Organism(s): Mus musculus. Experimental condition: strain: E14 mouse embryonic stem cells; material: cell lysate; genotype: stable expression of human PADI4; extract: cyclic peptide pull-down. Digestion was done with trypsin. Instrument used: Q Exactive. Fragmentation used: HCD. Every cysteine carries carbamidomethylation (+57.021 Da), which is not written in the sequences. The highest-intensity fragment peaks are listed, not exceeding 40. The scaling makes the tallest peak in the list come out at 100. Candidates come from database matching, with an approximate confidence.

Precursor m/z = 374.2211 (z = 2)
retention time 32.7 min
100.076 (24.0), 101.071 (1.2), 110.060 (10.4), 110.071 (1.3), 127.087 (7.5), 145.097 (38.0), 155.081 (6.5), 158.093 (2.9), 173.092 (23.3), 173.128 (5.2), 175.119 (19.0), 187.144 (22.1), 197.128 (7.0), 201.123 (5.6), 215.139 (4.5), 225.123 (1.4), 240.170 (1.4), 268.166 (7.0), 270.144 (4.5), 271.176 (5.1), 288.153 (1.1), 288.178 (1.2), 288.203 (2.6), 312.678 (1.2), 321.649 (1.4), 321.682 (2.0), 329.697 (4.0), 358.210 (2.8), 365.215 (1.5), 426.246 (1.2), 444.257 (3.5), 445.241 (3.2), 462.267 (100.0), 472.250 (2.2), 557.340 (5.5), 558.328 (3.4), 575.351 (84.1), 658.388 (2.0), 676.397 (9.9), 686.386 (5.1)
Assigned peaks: 175.119: y(1), 288.203: y(2), 462.267: y(4), 575.351: y(5), 288.178: y(5)^2, 676.397: y(6), 173.092: b(2), 158.093: y(1)-NH3, 271.176: y(2)-NH3, 358.210: y(3)-NH3, 444.257: y(4)-H2O, 445.241: y(4)-NH3, 557.340: y(5)-H2O, 558.328: y(5)-NH3, 658.388: y(6)-H2O, 329.697: y(6)-H2O^2, 155.081: b(2)-H2O, 268.166: b(3)-H2O, 145.097: a(2), 365.215: prec-H2O^2, 173.128: int. LS-CO, 187.144: int. TL-CO, 197.128: int. TL-H2O, 201.123: int. LS, 215.139: int. TL, 270.144: int. LSS-H2O, 288.153: int. LSS
Interpretation: ATLSSIR
P(correct): 0.99
Theoretical neutral mass: 746.4287 Da
Precursor error: -1.3 ppm
Share of listed intensity explained: 86%
Cleavages seen: 5 of 6
Organism: Mus musculus
Observed mass: 746.428 Da